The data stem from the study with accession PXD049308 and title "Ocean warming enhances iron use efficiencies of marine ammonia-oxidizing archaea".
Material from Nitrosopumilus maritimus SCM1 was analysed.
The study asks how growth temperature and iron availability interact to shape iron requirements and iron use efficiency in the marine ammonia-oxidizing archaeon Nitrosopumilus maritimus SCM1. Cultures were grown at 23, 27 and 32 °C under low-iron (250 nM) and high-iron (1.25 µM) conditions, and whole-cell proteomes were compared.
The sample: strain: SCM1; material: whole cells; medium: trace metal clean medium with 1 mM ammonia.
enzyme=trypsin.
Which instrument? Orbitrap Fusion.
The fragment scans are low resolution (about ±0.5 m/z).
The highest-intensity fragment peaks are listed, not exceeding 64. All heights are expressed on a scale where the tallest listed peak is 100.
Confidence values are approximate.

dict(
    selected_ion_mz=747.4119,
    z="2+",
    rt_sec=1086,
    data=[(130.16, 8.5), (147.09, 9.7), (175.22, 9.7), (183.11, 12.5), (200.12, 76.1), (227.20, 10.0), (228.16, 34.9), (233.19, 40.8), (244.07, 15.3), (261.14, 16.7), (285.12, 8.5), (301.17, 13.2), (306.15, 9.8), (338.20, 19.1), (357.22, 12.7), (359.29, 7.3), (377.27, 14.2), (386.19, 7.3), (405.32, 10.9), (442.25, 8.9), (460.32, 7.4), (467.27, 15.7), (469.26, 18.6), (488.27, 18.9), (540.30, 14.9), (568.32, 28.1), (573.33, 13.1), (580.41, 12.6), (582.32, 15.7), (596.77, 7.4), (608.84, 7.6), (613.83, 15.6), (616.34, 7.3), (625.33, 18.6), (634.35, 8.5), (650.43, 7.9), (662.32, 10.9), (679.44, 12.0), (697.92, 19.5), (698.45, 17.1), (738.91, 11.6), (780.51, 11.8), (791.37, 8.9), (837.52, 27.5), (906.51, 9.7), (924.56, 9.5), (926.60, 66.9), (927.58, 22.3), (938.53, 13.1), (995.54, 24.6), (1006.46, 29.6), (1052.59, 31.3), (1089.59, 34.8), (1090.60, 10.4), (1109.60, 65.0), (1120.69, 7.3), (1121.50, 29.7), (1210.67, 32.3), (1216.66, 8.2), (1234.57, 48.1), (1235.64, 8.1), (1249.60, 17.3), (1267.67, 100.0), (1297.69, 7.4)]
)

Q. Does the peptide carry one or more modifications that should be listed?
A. Nope.

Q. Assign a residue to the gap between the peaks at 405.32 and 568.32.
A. The separation is 163.00, consistent with tyrosine (Y) at residue mass 163.06.

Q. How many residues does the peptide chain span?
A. The peptide has 13 residues.

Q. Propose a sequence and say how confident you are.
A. VPAHYPQIQEAIK, probability 0.99

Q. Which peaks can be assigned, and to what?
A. 130.16 (y1-NH3); 147.09 (y1); 377.27 (a4); 405.32 (b4); 442.25 (y4-H2O); 460.32 (y4); 540.30 (a5); 568.32 (b5); 582.32 (b10²⁺); 608.84 (b11-H2O²⁺); 613.83 (y10²⁺); 697.92 (y12²⁺); 906.51 (b8); 926.60 (y8); 927.58 (y8 13C); 1089.59 (y9); 1090.60 (y9 13C); 1216.66 (b11-H2O); 1234.57 (b11); 1235.64 (b11 13C); 1297.69 (y11)

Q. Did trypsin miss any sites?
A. No missed cleavages.